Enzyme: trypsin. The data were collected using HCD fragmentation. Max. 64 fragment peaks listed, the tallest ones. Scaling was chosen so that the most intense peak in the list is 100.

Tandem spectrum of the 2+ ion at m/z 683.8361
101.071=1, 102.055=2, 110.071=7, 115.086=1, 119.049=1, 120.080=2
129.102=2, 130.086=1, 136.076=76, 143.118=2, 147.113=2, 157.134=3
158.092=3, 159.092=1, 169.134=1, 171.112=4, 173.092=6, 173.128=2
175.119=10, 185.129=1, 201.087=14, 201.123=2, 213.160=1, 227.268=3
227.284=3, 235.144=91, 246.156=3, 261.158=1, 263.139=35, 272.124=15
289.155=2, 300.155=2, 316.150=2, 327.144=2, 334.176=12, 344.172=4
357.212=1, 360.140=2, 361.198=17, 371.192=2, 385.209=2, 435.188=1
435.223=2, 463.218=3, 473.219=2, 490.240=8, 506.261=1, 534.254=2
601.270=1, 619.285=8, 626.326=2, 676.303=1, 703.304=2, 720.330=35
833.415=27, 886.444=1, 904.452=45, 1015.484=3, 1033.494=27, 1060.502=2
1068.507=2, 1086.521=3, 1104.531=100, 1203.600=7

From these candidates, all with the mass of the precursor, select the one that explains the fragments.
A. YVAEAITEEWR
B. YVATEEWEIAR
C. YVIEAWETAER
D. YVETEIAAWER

Choice A, YVAEAITEEWR. Matched b and y ion counts: 14 for A, 8 for B, 4 for C and 5 for D.

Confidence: 99%
Ion assignments:
- immonium E, 102.055
- immonium Y, 136.076
- VA-CO internal, 143.118
- AI-CO internal, 157.134
- y1-NH3, 158.092
- immonium W, 159.092
- VA internal, 171.112
- AE-CO internal, 173.092
- y1, 175.119
- AI internal, 185.129
- AE internal, 201.087
- a2, 235.144
- b2, 263.139
- AEA internal, 272.124
- VAE internal, 300.155
- b3, 334.176
- y2-NH3, 344.172
- TEE internal, 360.140
- y2, 361.198
- VAEA internal, 371.192
- AEAI internal, 385.209
- a4, 435.223
- b4, 463.218
- y3-NH3, 473.219
- y3, 490.240
- a5, 506.261
- b5, 534.254
- y4-H2O, 601.270
- y4, 619.285
- y5-NH3, 703.304
- y5, 720.330
- y6, 833.415
- y7-H2O, 886.444
- y7, 904.452
- y8-H2O, 1015.484
- y8, 1033.494
- y9-H2O, 1086.521
- y9, 1104.531
- y10, 1203.600